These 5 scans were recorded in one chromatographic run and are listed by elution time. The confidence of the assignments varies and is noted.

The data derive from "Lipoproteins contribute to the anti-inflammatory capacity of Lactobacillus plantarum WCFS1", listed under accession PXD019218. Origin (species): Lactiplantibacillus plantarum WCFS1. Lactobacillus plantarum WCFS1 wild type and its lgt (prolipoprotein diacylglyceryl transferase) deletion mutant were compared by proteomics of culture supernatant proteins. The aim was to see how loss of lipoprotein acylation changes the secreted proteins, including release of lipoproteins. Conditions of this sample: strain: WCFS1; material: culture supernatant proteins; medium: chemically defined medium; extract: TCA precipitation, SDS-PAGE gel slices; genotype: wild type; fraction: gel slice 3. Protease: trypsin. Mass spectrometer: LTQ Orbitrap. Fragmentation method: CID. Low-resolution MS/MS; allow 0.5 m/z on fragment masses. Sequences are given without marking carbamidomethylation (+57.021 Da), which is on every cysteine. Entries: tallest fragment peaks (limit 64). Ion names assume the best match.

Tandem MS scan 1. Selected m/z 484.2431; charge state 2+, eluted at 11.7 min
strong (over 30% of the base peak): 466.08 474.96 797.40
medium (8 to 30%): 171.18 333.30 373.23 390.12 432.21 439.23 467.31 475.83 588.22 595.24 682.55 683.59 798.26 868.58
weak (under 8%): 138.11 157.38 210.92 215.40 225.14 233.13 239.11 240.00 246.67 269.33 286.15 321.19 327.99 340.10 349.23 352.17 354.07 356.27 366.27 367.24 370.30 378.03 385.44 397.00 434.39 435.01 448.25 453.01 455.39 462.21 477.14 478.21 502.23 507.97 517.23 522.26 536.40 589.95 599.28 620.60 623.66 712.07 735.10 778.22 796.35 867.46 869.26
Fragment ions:
333.30	y3 +ASR
432.21	y4 +V
595.24	y5 +Y
682.55	y6 +S
797.40	y7 +N[+0.9840]
868.58	y8 +A
171.18	b2 +VA
286.15	b3 +N[+0.9840]
373.23	b4 +S
536.40	b5 +Y
356.27	b4-NH3
474.96	p-H2O++
798.26	y7 M+1
Proposed sequence: VAN[+0.9840]SYVASR
Conf.: fairly high, 90%
Lower-ranked matches: -

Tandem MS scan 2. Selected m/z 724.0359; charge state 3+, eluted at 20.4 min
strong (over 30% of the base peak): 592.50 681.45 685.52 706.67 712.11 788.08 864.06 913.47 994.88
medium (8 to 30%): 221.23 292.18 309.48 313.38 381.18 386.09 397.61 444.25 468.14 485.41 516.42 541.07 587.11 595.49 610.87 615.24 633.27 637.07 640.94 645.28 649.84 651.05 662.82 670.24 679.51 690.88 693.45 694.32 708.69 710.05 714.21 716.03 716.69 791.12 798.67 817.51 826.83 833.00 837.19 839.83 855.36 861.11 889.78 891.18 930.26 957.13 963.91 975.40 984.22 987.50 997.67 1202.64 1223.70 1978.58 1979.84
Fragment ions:
516.42	y5
615.24	y6 +V
817.51	y8 +TT
592.50	y11++ +THK
649.84	y12++ +D
685.52	y13++ +A
864.06	y16++ +S[+27.9949]EI
913.47	y17++ +V
963.91	y18++ +T
681.45	y19+++ +D
444.25	b5
987.50	b10
640.94	y12-H2O++
670.24	b7-H2O
485.41	b10-H2O++
Proposed sequence: AGDTVS[+27.9949]EIADTHKTTVAAVQK
Conf.: fairly high, 90%
Lower-ranked matches: -

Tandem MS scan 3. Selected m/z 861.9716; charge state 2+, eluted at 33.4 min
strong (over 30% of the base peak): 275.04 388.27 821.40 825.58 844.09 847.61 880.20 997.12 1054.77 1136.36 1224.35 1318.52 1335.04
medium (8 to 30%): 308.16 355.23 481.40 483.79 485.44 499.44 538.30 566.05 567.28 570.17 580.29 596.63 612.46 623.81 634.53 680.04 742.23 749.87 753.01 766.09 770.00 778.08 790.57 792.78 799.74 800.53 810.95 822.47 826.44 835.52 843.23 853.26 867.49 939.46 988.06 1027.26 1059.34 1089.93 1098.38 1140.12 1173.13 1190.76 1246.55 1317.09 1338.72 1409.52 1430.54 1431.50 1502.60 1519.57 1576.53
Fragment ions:
275.04	y3 +AGK
388.27	y4 +I
825.58	y8
939.46	y9 +N
1054.77	y10 +S[+27.9949]
1224.35	y12 +GL
1338.72	y13 +N
1409.52	y14 +A
770.00	y15++ +E
499.44	b5
481.40	b5-H2O
538.30	b6-H2O
853.26	p-H2O++
826.44	y8 M+1
Proposed sequence: IAEANGLS[+27.9949]NPNLIIAGK
Conf.: fairly high, 85%
Lower-ranked matches: -

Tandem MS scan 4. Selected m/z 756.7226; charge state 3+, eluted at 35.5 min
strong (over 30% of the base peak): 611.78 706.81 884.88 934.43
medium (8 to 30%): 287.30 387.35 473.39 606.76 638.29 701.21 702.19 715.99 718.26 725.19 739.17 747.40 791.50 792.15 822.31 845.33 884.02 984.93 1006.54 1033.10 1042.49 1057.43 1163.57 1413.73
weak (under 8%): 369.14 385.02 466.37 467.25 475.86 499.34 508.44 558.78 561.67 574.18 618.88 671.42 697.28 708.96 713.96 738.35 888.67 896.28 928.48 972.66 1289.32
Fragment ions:
606.76	y11++
706.81	y13++ +AQ
884.88	y16++ +WGL
934.43	y17++ +V
984.93	y18++ +T
1042.49	y19++ +D
928.48	b9
739.17	b14++
697.28	y13-H2O++
1033.10	y19-H2O++
385.02	b4-NH3
791.50	y7 or y15++
Proposed sequence: ANDTVWGLAQQHGVSVQ[+0.9840]SIEK
Conf.: low, 45%
Lower-ranked matches: ANDTVWGLAQQHGVSVQSIEK isolated at M+1 [very low, 10%]; ANDTVWGLAQ[+0.9840]QHGVSVQSIEK [very low, 5%]

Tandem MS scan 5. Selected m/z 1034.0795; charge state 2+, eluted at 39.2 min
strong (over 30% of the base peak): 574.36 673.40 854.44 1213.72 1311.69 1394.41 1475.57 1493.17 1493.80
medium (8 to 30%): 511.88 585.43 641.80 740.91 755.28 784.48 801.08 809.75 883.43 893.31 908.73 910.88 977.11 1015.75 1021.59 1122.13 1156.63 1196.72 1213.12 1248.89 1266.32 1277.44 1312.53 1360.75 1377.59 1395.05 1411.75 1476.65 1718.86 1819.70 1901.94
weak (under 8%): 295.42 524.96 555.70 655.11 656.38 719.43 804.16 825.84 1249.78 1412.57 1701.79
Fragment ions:
574.36	y6
673.40	y7 +V
1156.63	y11
1213.72	y12 +G
1411.75	y14 +VV
755.28	b8
854.44	b9 +V
1493.80	b15
1718.86	b18 +PGA
655.11	y7-H2O
784.48	y8-NH3
1196.72	y12-NH3
893.31	b10-H2O
1021.59	b11-H2O
1377.59	b14-NH3
1701.79	b18-NH3
883.43	a10
1412.57	y14 M+1
Proposed sequence: GLSGDLIVVGQNIQVPGATTK
Conf.: fairly high, 90%
Lower-ranked matches: -